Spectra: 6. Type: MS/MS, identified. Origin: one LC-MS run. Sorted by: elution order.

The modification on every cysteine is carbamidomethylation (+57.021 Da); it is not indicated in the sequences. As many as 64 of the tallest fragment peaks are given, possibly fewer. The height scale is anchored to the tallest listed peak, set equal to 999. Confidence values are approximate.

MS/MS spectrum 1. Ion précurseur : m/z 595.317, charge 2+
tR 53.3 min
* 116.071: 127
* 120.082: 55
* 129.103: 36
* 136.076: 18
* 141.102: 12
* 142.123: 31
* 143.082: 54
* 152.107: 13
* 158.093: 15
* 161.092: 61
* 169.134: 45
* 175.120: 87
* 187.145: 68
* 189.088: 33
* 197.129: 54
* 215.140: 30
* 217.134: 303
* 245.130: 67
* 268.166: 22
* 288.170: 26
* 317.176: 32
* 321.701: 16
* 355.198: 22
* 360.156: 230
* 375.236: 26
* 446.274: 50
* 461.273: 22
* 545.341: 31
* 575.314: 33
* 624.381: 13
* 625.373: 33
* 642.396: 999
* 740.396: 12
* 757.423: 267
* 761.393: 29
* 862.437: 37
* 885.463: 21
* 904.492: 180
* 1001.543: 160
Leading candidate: STPFDPVASLR - 99%
Cleavages seen: 8 of 10
Order not fixed by the main ion series: S1-T2, S9-L10
Matched peaks:
| m/z | ion |
|---|---|
| 642.396 | y6 |
| 217.134 | internal PF-CO |
| 757.423 | y7 |
| 360.156 | internal PFD |
| 904.492 | y8 |
| 1001.543 | y9 |
| 175.120 | y1 |
| 245.130 | internal PF |
| 161.092 | a2 |
| 120.082 | imm(F) |
| 197.129 | internal PV |
| 446.274 | y4 |
| 169.134 | internal PV-CO |
| 189.088 | b2 |
| 625.373 | y6-NH3 |
| 545.341 | y5 |
| 375.236 | y3 |
| 268.166 | internal PVA |
| 355.198 | internal PVAS |
| 321.701 | y6(2+) |
| 158.093 | y1-NH3 |
| 624.381 | y6-H2O |
| 740.396 | y7-NH3 |

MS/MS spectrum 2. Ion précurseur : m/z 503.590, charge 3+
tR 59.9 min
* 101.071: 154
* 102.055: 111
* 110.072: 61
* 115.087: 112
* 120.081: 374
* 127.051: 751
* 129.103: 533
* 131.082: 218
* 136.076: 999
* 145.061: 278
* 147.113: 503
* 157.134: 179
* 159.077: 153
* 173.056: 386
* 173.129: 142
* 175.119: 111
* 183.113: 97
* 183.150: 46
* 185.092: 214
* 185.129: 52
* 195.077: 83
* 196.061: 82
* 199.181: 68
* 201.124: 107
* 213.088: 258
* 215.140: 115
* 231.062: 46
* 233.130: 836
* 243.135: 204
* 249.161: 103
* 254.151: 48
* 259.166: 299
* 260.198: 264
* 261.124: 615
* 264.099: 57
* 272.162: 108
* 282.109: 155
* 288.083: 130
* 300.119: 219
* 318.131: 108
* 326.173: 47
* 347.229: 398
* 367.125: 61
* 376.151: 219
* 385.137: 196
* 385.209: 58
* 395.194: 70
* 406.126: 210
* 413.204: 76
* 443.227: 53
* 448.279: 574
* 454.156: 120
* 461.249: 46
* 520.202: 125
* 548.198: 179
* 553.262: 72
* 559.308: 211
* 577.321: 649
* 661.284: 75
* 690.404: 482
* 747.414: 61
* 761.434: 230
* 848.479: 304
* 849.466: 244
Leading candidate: GDDPYISAIETSIK - 99%
Cleavages seen: 12 of 13
Order not fixed by the main ion series: G1-D2
Matched peaks:
| m/z | ion |
|---|---|
| 136.076 | imm(Y) |
| 233.130 | internal PY-CO |
| 577.321 | y5 |
| 261.124 | internal PY |
| 448.279 | y4 |
| 129.103 | y1-H2O |
| 147.113 | y1 |
| 690.404 | y6 |
| 347.229 | y3 |
| 173.056 | b2 |
| 848.479 | y8 |
| 145.061 | a2 |
| 260.198 | y2 |
| 213.088 | internal DP |
| 761.434 | y7 |
| 376.151 | internal DPY |
| 300.119 | internal ETS-H2O |
| 131.082 | internal SA-CO |
| 185.092 | internal DP-CO |
| 559.308 | y5-H2O |
| 243.135 | internal IE |
| 385.137 | b4 |
| 548.198 | b5 |
| 157.134 | internal AI-CO |
| 159.077 | internal SA |
| 173.129 | internal IS-CO |
| 288.083 | b3 |
| 520.202 | a5 |
| 215.140 | internal IE-CO |
| 102.055 | imm(E) |
| 272.162 | internal ISA |
| 318.131 | internal ETS |
| 201.124 | internal IS |
| 183.113 | internal IS-H2O |
| 661.284 | b6 |
| 367.125 | b4-H2O |
| 185.129 | internal AI |
| 254.151 | internal ISA-H2O |
| 231.062 | internal DD |

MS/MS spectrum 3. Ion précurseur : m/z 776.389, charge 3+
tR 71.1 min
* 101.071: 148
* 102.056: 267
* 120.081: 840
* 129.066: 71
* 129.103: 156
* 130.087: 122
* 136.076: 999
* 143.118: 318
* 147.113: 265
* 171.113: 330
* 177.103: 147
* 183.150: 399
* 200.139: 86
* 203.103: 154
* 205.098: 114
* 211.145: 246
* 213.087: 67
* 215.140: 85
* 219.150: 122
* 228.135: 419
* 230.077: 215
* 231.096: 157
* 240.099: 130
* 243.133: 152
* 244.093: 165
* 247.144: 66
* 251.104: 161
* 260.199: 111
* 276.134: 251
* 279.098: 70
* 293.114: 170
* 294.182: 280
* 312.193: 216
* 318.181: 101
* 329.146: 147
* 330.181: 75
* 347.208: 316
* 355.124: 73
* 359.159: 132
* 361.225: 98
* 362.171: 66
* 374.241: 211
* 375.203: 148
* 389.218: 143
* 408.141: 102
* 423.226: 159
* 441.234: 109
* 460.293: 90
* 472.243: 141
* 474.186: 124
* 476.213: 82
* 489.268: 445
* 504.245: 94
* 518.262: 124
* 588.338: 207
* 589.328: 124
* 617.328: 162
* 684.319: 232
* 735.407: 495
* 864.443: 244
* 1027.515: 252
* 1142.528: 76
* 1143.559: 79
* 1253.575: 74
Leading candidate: VAGFIEPITEQDYEFVDNIK - 99%
Cleavages seen: 13 of 19
Order not fixed by the main ion series: V1-A2, I5-E6, P7-Q11
Matched peaks:
| m/z | ion |
|---|---|
| 136.076 | imm(Y) |
| 120.081 | imm(F) |
| 735.407 | y6 |
| 489.268 | y4 |
| 228.135 | b3 |
| 183.150 | internal PI-CO |
| 171.113 | b2 |
| 143.118 | a2 |
| 347.208 | a4 |
| 294.182 | internal PIT-H2O |
| 102.056 | imm(E) |
| 147.113 | y1 |
| 1027.515 | y8 |
| 276.134 | internal AGF |
| 211.145 | internal PI |
| 864.443 | y7 |
| 684.319 | internal PITEQD |
| 312.193 | internal PIT |
| 230.077 | internal DN |
| 374.241 | y3 |
| 588.338 | y5 |
| 293.114 | internal YE |
| 244.093 | internal QD |
| 617.328 | b6 |
| 251.104 | internal DY-CO |
| 231.096 | internal TE |
| 129.103 | y1-H2O |
| 203.103 | internal TE-CO |
| 243.133 | internal IE |
| 375.203 | b4 |
| 101.071 | imm(Q) |
| 329.146 | internal VDN |
| 177.103 | internal GF-CO |
| 389.218 | internal AGFI |
| 472.243 | y4-NH3 |
| 359.159 | internal TEQ |
| 474.186 | internal TEQD |
| 219.150 | internal FV-CO |
| 130.087 | y1-NH3 |
| 205.098 | internal GF |
| 260.199 | y2 |
| 441.234 | internal EPIT |
| 408.141 | internal DYE |
| 318.181 | internal GFI |
| 200.139 | a3 |
| 215.140 | internal IT |
| 476.213 | internal FVDN |
| 1142.528 | y9 |
| 1253.575 | y10-NH3 |
| 129.066 | internal AG |
| 279.098 | internal DY |
| 213.087 | internal TE-H2O |
| 362.171 | internal FVD |
| 247.144 | internal FV |

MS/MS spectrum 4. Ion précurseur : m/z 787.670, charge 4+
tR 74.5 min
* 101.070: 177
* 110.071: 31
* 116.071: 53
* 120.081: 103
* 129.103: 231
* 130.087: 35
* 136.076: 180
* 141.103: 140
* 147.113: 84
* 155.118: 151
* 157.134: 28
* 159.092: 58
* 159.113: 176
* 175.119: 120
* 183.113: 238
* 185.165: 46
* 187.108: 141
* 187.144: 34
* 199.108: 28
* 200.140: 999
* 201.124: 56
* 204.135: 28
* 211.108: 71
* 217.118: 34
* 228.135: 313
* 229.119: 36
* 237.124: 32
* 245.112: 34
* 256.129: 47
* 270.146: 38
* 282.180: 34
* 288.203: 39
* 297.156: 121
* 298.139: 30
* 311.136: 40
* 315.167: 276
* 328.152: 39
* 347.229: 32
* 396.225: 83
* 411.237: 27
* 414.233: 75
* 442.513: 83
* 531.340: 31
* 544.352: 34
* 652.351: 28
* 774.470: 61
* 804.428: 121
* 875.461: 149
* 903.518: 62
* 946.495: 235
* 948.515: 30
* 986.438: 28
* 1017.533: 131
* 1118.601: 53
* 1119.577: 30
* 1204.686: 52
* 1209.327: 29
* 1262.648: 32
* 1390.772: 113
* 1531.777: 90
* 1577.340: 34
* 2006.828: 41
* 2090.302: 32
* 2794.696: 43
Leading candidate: NISVQVIDDDKGCTLVSVSTLEKDLASLK - 90%
Cleavages seen: 10 of 28
Order not fixed by the main ion series: N1-I2, Q5-V16, S17-V18, S19-L21, K23-D24, L25-A26, S27-L28
Matched peaks:
| m/z | ion |
|---|---|
| 200.140 | a2 |
| 228.135 | b2 |
| 315.167 | b3 |
| 129.103 | y1-H2O |
| 101.070 | imm(Q) |
| 159.113 | internal SV-CO |
| 187.108 | internal SV |
| 297.156 | b3-H2O |
| 1390.772 | y13 |
| 147.113 | y1 |
| 396.225 | b4-H2O |
| 414.233 | b4 |
| 211.108 | b2-NH3 |
| 903.518 | y8 |
| 774.470 | y7 |
| 201.124 | y4-NH3(2+) |
| 1204.686 | y11 |
| 229.119 | internal ID |
| 130.087 | y1-NH3 |
| 347.229 | y3 |
| 531.340 | y5 |
| 298.139 | b3-NH3 |

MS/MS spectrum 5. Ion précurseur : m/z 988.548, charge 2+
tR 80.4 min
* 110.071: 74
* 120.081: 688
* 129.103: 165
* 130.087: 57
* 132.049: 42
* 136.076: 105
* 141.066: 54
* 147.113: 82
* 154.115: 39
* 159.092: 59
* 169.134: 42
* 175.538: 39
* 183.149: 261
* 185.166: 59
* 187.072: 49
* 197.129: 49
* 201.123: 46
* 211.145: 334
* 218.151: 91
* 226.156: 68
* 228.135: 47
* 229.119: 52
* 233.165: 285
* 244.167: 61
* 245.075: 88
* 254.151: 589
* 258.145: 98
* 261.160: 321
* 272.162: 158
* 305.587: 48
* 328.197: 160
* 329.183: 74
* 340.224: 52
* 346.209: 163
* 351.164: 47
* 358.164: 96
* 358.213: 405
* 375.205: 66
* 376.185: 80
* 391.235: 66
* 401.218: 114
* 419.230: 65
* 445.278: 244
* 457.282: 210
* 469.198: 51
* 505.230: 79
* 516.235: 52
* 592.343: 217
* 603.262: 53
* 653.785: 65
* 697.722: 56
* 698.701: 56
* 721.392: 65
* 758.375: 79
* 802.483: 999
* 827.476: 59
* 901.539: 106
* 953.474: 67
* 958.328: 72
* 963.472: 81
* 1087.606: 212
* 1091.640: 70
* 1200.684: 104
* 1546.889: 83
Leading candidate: GTIFLDEIGEVPLFVQAK - 99%
Cleavages seen: 11 of 17
Order not fixed by the main ion series: G1-I3, L5-E7, G9-E10, P12-L13
Matched peaks:
| m/z | ion |
|---|---|
| 802.483 | y7 |
| 120.081 | imm(F) |
| 254.151 | b3-H2O |
| 358.213 | internal PLF |
| 211.145 | internal PL |
| 261.160 | internal IF |
| 233.165 | internal IF-CO |
| 183.149 | internal PL-CO |
| 445.278 | y4 |
| 592.343 | y5 |
| 1087.606 | y10 |
| 457.282 | internal VPLF |
| 129.103 | y1-H2O |
| 346.209 | y3 |
| 328.197 | y3-H2O |
| 272.162 | b3 |
| 401.218 | b4-H2O |
| 901.539 | y8 |
| 1200.684 | y11 |
| 358.164 | internal LDE |
| 218.151 | y2 |
| 245.075 | internal DE |
| 147.113 | y1 |
| 376.185 | internal FLD |
| 505.230 | internal FLDE |
| 758.375 | b7-H2O |
| 329.183 | y3-NH3 |
| 391.235 | a4 |
| 375.205 | internal FVQ |
| 419.230 | b4 |
| 244.167 | a3 |
| 130.087 | y1-NH3 |
| 141.066 | b2-H2O |
| 229.119 | internal LD |
| 197.129 | internal VP |
| 187.072 | internal GE |
| 228.135 | internal VQ |
| 201.123 | y2-NH3 |
| 169.134 | internal VP-CO |

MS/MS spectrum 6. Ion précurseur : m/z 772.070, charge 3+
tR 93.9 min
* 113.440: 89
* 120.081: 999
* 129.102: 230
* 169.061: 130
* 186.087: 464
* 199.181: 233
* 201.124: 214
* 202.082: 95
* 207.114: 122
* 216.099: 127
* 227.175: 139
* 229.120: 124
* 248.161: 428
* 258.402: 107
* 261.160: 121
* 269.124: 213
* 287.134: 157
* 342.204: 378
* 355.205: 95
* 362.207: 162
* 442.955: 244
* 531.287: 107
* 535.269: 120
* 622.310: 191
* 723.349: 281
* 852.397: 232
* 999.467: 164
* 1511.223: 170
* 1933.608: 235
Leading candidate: ANTFLLLDILNSFETSSAETK - 90%
Cleavages seen: 8 of 20
Order not fixed by the main ion series: A1-N2, F4-S12, S17-E19, T20-K21
Matched peaks:
| m/z | ion |
|---|---|
| 120.081 | imm(F) |
| 186.087 | b2 |
| 248.161 | y2 |
| 342.204 | internal LLD |
| 723.349 | y7 |
| 199.181 | internal LL-CO |
| 852.397 | y8 |
| 129.102 | y1-H2O |
| 201.124 | internal LD-CO |
| 269.124 | b3-H2O |
| 622.310 | y6 |
| 999.467 | y9 |
| 362.207 | internal TFL |
| 287.134 | b3 |
| 227.175 | internal LL |
| 169.061 | b2-NH3 |
| 216.099 | internal NT |
| 229.120 | internal LD |
| 261.160 | internal FL |
| 535.269 | y5 |
| 202.082 | internal NS |

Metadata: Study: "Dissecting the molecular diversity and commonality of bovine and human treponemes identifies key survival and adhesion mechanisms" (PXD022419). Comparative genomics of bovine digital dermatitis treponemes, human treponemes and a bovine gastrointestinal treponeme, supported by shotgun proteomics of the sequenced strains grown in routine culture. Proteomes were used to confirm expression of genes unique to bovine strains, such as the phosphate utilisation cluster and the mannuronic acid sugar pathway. Recorded for this sample: material: cell pellet. Cleaved with trypsin. Source instrument: Q Exactive.